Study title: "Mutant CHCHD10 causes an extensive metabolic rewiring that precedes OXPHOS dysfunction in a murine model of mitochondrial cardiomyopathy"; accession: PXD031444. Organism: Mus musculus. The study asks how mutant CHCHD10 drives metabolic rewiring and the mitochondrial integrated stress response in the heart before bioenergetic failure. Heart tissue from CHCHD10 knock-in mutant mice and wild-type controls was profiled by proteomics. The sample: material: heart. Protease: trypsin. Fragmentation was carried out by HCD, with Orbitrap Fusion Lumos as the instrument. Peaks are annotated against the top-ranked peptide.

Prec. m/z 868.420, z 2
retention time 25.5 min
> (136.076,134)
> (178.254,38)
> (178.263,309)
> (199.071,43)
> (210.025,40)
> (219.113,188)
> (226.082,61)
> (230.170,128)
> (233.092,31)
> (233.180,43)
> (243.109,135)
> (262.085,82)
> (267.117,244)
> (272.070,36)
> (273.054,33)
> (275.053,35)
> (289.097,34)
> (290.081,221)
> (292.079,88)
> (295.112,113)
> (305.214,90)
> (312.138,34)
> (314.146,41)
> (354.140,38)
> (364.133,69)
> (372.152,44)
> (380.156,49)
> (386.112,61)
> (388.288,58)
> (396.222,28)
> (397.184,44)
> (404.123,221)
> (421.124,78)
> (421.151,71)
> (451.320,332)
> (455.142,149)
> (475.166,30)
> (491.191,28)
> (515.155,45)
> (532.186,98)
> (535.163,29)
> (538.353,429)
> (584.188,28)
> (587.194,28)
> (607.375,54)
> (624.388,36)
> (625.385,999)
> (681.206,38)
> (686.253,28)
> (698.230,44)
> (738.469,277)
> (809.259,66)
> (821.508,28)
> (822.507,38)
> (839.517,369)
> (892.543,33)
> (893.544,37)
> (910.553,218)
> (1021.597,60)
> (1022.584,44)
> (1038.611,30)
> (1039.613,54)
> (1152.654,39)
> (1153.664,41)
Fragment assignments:
mz,ion
451.320,y1
538.353,y2
625.385,y3
738.469,y4
839.517,y5
910.553,y6
1038.611,y7
1152.654,y8
295.112,b2
455.142,b3
584.188,b4
698.230,b5
607.375,y3-H2O
821.508,y5-H2O
892.543,y6-H2O
681.206,b5-NH3
809.259,b6-NH3
267.117,a2
243.109,int NQ
262.085,int C(+57.02)E-CO
272.070,int C(+57.02)E-H2O
290.081,int C(+57.02)E
292.079,int MC(+57.02)
314.146,int NQA
354.140,int ENQ-H2O
372.152,int ENQ
386.112,int C(+57.02)EN-H2O
404.123,int C(+57.02)EN
421.124,int MC(+57.02)E
532.186,int C(+57.02)ENQ
535.163,int MC(+57.02)EN
136.076,imm. Y
305.214,tag ion
893.544,y6-H2O 13C
1153.664,y8 13C
Suggested sequence: YMC(+57.02)ENQATISSK(+304.21)
ID confidence: 99%
Modifications: carbamidomethylation on C3 and a TMTpro tag on K12
Chemical formula: C66[13C]7H119N17[15N]2O25S2
Matched intensity: 74%
Cleavages seen: 10 of 11
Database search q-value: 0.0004
Protein's organism: Mus musculus